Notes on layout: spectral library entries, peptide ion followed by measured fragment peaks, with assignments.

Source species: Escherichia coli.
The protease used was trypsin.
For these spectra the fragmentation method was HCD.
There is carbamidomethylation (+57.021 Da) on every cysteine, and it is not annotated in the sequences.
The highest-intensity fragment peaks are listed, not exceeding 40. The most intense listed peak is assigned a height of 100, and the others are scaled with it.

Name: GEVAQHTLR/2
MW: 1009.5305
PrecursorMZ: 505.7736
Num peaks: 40
159.077 30 a2
175.119 51 y1
187.071 50 b2
197.129 72 int TL-H2O
215.139 87 int TL
226.841 48
228.135 11
234.146 13
243.135 10
286.140 30 b3
303.213 20
319.177 12 y5-NH3²⁺
330.062 11
363.207 24 y6²⁺
373.208 38
384.173 10
389.251 23 y3
410.027 11
412.740 31 y7²⁺
428.040 25
442.229 35
452.726 11
474.238 12
496.764 10 parent-H2O²⁺
503.748 30
508.007 15
526.310 61 y4
539.254 11
540.213 10
556.273 100
637.227 13
637.349 10
654.251 40
654.374 47 y5
669.358 61
693.368 12
708.387 11
725.407 94 y6
767.334 68
824.478 34 y7
Estimated confidence: very high

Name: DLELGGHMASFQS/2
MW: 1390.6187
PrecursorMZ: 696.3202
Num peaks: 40
175.119 12
185.092 9
185.164 7
199.181 13
201.124 61 a2
216.098 19 y2-H2O
217.081 11 y2-NH3
226.848 49
227.175 11
229.119 29 b2
230.114 10
234.108 8 y2
235.118 7
276.167 45
306.160 7
358.161 20 b3
383.154 17
428.037 11
442.715 13
508.002 10
530.225 9
609.262 8
646.836 13
650.310 13
705.356 8
722.350 11 b7
818.418 20
853.387 11 b8
884.423 100
924.427 14 b9
929.432 8
993.448 16 b10-H2O
997.513 11
1004.524 12
1011.454 17 b10
1065.450 11
1068.542 18
1072.551 8
1140.515 10 b11-H2O
1164.514 10
Estimated confidence: very high

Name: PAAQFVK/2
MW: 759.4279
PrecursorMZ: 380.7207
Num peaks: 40
157.133 3
168.077 3
169.097 31 b2
175.119 5
183.076 3
200.103 17 int AQ
219.149 3
226.848 29
240.134 14 b3
246.181 14 y2
257.159 5
271.140 22 int AAQ
276.135 4 int QF
307.207 7
323.174 2
340.200 4 a4
347.171 18 int AQF
368.193 37 b4
375.201 3 int QFV
390.213 6
393.249 20 y3
418.206 20 int AAQF
427.196 6
429.209 3
446.236 4 int AQFV
470.242 3
472.254 3
487.265 12 a5
489.280 4
492.225 3
498.236 5 b5-NH3
503.301 4 y4-H2O
504.282 7 y4-NH3
515.260 28 b5
517.279 6
521.310 6 y4
576.297 3
592.345 58 y5
614.324 3 b6
663.383 100 y6
Estimated confidence: very high